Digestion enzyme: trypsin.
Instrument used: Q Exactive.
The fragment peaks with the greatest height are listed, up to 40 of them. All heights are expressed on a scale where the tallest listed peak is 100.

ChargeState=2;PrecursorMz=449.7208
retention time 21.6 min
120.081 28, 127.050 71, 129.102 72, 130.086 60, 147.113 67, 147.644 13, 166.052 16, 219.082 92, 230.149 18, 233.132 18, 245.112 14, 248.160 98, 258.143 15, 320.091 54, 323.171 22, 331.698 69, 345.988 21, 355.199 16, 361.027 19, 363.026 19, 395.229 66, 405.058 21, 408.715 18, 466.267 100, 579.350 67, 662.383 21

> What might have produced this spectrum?
GDM[+15.9949]IAFTK (0.99)

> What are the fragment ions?
120.081: imm F, 129.102: y1-H2O, 130.086: y1-NH3, 147.113: y1, 230.149: y2-H2O, 248.160: y2, 320.091: b3, 395.229: y3, 466.267: y4, 579.350: y5, 662.383: y6-CH4SO

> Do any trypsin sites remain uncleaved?
The peptide contains none.

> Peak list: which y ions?
y1, y2, y3, y4 and y5.